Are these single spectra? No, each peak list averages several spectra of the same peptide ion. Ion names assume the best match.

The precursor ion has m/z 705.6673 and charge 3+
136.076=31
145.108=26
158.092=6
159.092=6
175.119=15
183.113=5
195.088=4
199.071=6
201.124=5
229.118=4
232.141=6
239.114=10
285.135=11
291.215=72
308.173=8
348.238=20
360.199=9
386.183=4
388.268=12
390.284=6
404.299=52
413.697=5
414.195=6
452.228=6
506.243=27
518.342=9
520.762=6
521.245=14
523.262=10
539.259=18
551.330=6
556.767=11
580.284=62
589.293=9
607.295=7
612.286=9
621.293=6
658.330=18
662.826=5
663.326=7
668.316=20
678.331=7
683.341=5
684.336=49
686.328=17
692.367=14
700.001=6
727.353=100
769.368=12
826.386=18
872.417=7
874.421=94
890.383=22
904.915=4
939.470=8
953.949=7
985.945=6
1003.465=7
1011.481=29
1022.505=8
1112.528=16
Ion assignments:
- y1+, 175.119
- y2+, 232.141
- y3+, 360.199
- y4+, 523.262
- y5+, 580.284
- y6+, 727.353
- y7+, 874.421
- y8+, 1011.481
- y8++, 506.243
- y9+, 1112.528
- y9++, 556.767
- b1+, 308.173
- b3+, 452.228
- b4+, 539.259
- b5+, 686.328
- b7+, 890.383
- b8+, 1003.465
- b10++, 621.293
- y1-NH3+, 158.092
- b4-H2O+, 521.245
- b5-H2O+, 668.316
- b6-CH4SO+, 769.368
- b7-CH4SO+, 826.386
- b8-CH4SO+, 939.470
- b10-H2O++, 612.286
- a5+, 658.330
- parent-CH4SO+++, 684.336
- internal TH, 239.114
- internal HF, 285.135
- internal THF, 386.183
- imm(Y), 136.076
- cleaved tag, 145.108
Sequences that fit:
  (+144.10)-YSGSFM(+15.99)GLTHFFGYQGR, firm, 99%
Formula: C95[13C]3H135N24[15N]O26S; Explained intensity: 69%; Order taken from the database: S2-G3, M6-G7

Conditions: The biological material was derived from Plasmodium falciparum. The spectra were recorded with HCD fragmentation.